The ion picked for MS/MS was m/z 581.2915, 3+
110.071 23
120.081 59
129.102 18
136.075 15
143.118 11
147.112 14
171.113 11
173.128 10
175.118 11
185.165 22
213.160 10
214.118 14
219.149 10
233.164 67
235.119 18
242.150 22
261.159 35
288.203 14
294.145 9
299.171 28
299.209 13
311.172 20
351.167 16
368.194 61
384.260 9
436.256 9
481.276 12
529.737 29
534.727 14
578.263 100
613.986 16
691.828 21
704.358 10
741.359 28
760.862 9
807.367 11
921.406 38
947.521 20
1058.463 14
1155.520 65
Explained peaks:
y1 175.118
y2 288.203
y6 704.358
y7 807.367
y8 921.406
y9 1058.463
y9++ 529.737
y10 1155.520
y10++ 578.263
y13++ 691.828
y14++ 741.359
b2 261.159
a2 233.164
int(GI-CO) 143.118
int(GI) 171.113
int(VGG) 214.118
int(PH) 235.119
imm H 110.071
imm F 120.081
Suggested sequence: IFVGGIPHNCGETELR
Match probability: 0.99
PTMs: none | Matched intensity: 62%

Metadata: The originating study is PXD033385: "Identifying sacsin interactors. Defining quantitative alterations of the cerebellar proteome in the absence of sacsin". The study covers Homo sapiens and Mus musculus. The sample: strain: C57BL/6; material: cerebellum; genotype: Sacs knockout; extract: whole tissue lysate (8 M urea); method: Orbitrap Exploris 480. Protease used: trypsin. The experiment used HCD for fragmentation.